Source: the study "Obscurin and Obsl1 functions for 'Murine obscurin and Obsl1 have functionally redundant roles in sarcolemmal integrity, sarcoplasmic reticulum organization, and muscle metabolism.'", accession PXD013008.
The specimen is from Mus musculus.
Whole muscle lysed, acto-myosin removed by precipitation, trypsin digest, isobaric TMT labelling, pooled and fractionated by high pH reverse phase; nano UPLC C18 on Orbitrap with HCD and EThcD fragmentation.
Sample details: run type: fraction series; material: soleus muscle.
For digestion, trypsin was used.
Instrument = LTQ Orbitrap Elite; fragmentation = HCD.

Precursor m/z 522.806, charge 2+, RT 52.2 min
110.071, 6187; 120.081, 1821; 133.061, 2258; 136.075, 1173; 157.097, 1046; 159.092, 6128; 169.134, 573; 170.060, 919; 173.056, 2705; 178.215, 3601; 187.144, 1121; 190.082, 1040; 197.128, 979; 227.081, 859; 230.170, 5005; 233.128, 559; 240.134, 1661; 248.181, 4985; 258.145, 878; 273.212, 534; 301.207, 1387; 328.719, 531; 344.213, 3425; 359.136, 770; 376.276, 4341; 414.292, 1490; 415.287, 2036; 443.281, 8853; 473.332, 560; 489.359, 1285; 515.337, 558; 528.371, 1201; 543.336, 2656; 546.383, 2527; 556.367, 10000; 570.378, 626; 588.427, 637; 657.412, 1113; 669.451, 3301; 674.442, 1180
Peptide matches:
1) (tmt)-NVIIWGN | 98%
Modifications: a TMT 6/10/11-plex tag on the N-terminus; Elemental formula: C46[13C]4H78N11[15N]O12; Monoisotopic mass: 1043.5967 Da; Cleavages seen: 6 of 6; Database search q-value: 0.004; From protein: Malate dehydrogenase, cytoplasmic (Mdh1, P14152); Location: 180-186; Protein's organism: Mus musculus; Neutral mass: 1043.597 Da; Peptide ends: one end was not made by the enzyme; Order taken from the database: none
Assignments:
110.071, 6187 <?>; 120.081, 1821 <?>; 133.061, 2258 <y1>; 136.075, 1173 <?>; 157.097, 1046 <?>; 159.092, 6128 <imm. W>; 169.134, 573 <?>; 170.060, 919 <?>; 173.056, 2705 <y2-NH3>; 178.215, 3601 <?>; 187.144, 1121 <?>; 190.082, 1040 <y2>; 197.128, 979 <?>; 227.081, 859 <?>; 230.170, 5005 <tag ion>; 233.128, 559 <?>; 240.134, 1661 <?>; 248.181, 4985 <?>; 258.145, 878 <?>; 273.212, 534 <?>; 301.207, 1387 <?>; 328.719, 531 <?>; 344.213, 3425 <b1>; 359.136, 770 <y3-NH3>; 376.276, 4341 <?>; 414.292, 1490 <?>; 415.287, 2036 <a2>; 443.281, 8853 <b2>; 473.332, 560 <?>; 489.359, 1285 <?>; 515.337, 558 <?>; 528.371, 1201 <a3>; 543.336, 2656 <?>; 546.383, 2527 <?>; 556.367, 10000 <b3>; 570.378, 626 <?>; 588.427, 637 <?>; 657.412, 1113 <?>; 669.451, 3301 <b4>; 674.442, 1180 <?>